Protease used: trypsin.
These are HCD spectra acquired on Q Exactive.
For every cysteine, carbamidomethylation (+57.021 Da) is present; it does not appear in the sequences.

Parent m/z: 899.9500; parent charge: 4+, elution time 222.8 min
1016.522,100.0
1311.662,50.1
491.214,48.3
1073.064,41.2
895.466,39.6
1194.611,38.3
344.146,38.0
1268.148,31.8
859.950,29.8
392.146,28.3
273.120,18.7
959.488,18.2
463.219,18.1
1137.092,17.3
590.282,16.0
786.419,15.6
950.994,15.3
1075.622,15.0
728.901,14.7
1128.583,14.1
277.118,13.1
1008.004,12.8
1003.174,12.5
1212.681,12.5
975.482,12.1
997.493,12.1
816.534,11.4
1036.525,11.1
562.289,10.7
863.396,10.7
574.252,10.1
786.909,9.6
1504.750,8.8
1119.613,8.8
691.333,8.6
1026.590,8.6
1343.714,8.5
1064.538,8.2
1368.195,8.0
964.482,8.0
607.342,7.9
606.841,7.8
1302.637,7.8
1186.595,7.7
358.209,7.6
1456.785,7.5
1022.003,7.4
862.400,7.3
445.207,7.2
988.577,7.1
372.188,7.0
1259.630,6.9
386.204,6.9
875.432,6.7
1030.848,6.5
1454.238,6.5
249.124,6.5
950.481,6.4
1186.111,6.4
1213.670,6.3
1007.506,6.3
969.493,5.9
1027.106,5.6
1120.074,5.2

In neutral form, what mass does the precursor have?
3595.771 Da, from (m/z − 1.00728) × 4.

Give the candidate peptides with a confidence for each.
VDEFVTGNLSFDQINQAFDLMHSGDSIRTVLK (secure, 99%)

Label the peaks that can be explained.
EF-CO internal 249.124, TGN internal 273.120, EF internal 277.118, b3 344.146, VTGN internal 372.188, TGNL internal 386.204, DEF internal 392.146, a4 463.219, b4 491.214, a5 562.289, b5 590.282, y11++ 606.841, y11++ isotope 607.342, b6 691.333, y13++ 728.901, y14++ 786.419, y7 816.534, y15++ 859.950, b8 862.400, y16++ 895.466, y25+++ 950.481, y17-NH3++ 950.994, y17++ 959.488, y26+++ 969.493, b9 975.482, y9 988.577, y27+++ 1003.174, y18-H2O++ 1007.506, y18-NH3++ 1008.004, y18++ 1016.522, y19-NH3++ 1064.538, y19++ 1073.064, y10 1075.622, y20-NH3++ 1128.583, y20++ 1137.092, y21-NH3++ 1186.111, y21++ 1194.611, y11 1212.681, y22-NH3++ 1259.630, y22++ 1268.148, y23-H2O++ 1302.637, y23++ 1311.662, y12 1343.714, y24++ 1368.195, y13 1456.785